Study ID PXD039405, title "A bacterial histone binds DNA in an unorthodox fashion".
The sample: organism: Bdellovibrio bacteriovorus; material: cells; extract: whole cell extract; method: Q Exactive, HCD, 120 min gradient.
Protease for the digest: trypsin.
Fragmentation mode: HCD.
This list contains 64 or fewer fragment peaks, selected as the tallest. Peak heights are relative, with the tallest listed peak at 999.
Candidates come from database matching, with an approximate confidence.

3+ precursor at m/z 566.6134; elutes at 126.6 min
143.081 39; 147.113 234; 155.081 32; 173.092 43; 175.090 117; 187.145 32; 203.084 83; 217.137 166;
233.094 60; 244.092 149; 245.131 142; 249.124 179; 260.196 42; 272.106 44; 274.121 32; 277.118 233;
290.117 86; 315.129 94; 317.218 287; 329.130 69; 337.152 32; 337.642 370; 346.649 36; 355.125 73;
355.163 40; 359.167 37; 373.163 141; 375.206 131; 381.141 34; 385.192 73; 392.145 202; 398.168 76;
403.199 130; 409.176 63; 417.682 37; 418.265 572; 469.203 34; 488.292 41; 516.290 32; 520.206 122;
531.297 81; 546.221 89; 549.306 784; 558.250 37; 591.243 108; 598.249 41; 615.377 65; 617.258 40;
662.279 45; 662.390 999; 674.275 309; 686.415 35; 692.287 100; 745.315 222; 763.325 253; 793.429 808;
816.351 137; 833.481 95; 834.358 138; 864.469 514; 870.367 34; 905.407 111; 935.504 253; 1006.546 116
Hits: {"FEDQATAAAMLMTGIK": "very strong"}
Modified residues: none; Formula: C73H120N18O24S2; Calculated mass: 1696.8164 Da; Matched intensity: 81%; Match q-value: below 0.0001; Species: Bdellovibrio bacteriovorus; Measured neutral mass: 1696.818 Da
Peak identities:
143.081 39 internal-AA; 147.113 234 y1; 155.081 32 internal-AT-18; 173.092 43 internal-AT; 175.090 117 internal-AM-28; 187.145 32 ?; 203.084 83 internal-AM; 217.137 166 internal-ML-28;
233.094 60 internal-MT; 244.092 149 internal-DQ; 245.131 142 internal-ML; 249.124 179 a2; 260.196 42 y2; 272.106 44 internal-MTG-18; 274.121 32 internal-AAM; 277.118 233 b2;
290.117 86 internal-MTG; 315.129 94 internal-DQA; 317.218 287 y3; 329.130 69 ?; 337.152 32 ?; 337.642 370 ?; 346.649 36 ?; 355.125 73 ?;
355.163 40 ?; 359.167 37 ?; 373.163 141 ?; 375.206 131 ?; 381.141 34 ?; 385.192 73 ?; 392.145 202 b3; 398.168 76 ?;
403.199 130 internal-LMTG; 409.176 63 ?; 417.682 37 ?; 418.265 572 y4; 469.203 34 ?; 488.292 41 ?; 516.290 32 ?; 520.206 122 b4;
531.297 81 y5-18; 546.221 89 ?; 549.306 784 y5; 558.250 37 ?; 591.243 108 b5; 598.249 41 ?; 615.377 65 ?; 617.258 40 ?;
662.279 45 ?; 662.390 999 y6; 674.275 309 b6-18; 686.415 35 ?; 692.287 100 b6; 745.315 222 b7-18; 763.325 253 b7; 793.429 808 y7;
816.351 137 b8-18; 833.481 95 ?; 834.358 138 b8; 864.469 514 y8; 870.367 34 ?; 905.407 111 b9; 935.504 253 y9; 1006.546 116 y10